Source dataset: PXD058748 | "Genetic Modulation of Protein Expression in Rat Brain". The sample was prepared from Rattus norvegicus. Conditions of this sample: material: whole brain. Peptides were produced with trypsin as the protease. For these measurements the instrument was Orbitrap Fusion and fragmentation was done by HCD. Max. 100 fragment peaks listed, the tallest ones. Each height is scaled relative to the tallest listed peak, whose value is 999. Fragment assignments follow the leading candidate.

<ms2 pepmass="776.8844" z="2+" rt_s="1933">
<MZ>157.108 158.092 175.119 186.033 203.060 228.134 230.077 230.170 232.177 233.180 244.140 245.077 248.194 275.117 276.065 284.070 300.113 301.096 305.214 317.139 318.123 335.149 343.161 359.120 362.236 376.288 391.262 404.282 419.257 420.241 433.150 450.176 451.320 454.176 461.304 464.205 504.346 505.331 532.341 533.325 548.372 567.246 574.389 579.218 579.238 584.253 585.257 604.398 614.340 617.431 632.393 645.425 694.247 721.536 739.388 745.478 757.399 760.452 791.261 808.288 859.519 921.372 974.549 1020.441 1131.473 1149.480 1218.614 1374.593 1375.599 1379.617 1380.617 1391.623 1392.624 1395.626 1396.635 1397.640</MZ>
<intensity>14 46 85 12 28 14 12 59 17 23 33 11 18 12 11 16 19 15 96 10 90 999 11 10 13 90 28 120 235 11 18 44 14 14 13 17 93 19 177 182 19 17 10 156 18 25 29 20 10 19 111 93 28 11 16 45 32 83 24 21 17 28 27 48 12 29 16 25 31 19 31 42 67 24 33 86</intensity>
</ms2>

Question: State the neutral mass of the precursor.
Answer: 1551.754 Da, calculated as (m/z − 1.00728) × 2.

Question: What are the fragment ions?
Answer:
175.119 y1 +R
335.149 y2 +C[Carbamidomethyl]
450.176 y3 +D
579.218 y4 +E
694.247 y5 +D
808.288 y6 +N
921.372 y7 +L
1020.441 y8 +V
1149.480 y9 +E
404.282 b1 +[TMTpro]-V
533.325 b2 +E
632.393 b3 +V
745.478 b4 +L
859.519 b5 +N
974.549 b6 +D
1218.614 b8 +ED
157.108 y1-H2O
158.092 y1-NH3
317.139 y2-H2O
318.123 y2-NH3
433.150 y3-NH3
791.261 y6-NH3
1131.473 y9-H2O
376.288 a1
505.331 a2
604.398 a3
228.134 LN internal
230.077 ND internal
245.077 DE internal
276.065 DC[Carbamidomethyl] internal
343.161 LND internal
359.120 NDE internal
305.214 tag ion

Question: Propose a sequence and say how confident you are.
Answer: [TMTpro]-VEVLNDEDC[Carbamidomethyl]R (confidence 99%)